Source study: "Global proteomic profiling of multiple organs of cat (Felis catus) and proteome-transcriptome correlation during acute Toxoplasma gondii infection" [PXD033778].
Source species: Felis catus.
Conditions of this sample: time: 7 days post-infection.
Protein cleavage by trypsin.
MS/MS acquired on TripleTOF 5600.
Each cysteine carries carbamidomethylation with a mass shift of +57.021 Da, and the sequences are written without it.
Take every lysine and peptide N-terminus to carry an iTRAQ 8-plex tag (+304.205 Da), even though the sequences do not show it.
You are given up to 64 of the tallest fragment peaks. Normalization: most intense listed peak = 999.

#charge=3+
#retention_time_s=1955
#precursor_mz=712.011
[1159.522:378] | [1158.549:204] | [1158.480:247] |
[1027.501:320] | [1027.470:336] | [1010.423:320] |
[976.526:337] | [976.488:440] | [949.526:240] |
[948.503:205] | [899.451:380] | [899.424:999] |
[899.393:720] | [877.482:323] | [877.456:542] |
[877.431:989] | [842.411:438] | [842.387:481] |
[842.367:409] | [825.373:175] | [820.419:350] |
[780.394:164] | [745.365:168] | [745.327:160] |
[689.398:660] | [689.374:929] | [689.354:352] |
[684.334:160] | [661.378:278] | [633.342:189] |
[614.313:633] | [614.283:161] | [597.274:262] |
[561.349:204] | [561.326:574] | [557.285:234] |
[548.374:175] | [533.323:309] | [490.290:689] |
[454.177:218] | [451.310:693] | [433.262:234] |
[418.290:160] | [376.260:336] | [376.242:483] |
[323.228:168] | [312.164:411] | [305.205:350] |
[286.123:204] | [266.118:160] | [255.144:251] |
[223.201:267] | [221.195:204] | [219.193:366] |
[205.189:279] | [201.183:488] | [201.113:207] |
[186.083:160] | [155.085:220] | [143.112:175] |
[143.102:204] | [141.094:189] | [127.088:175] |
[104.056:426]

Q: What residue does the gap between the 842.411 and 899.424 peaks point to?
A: They sit 57.013 apart, and that matches glycine (G) (residue mass 57.021).

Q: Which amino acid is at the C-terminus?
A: Arginine, symbol R.

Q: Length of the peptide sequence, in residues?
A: 19 amino acid residues.

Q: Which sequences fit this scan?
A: AGGAQMGVMQGPMGPMGPR
Match confidence: near certain, 99%

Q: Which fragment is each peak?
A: 557.285: y5 | 614.313: y6 | 842.411: y8 | 899.424: y9 | 1027.470: y10 | 490.290: b3 | 561.326: b4 | 689.398: b5 | 820.419: b6 | 877.456: b7 | 976.526: b8 | 255.144: y2-NH3 | 312.164: y3-NH3 | 597.274: y6-NH3 | 825.373: y8-NH3 | 286.123: internal GPM | 104.056: Imm-M

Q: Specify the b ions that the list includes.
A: b3, b4, b5, b6, b7 and b8.

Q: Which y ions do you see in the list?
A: y5, y6, y8, y9 and y10.

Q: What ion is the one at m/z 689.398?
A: The ion at m/z 689.398 is b5, corresponding to the first 5 residues (AGGAQ), charge 1+.

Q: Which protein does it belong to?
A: Fibrillar collagen NC1 domain-containing protein (COL2A1, A0ABI8AFP6), residues 210 to 228.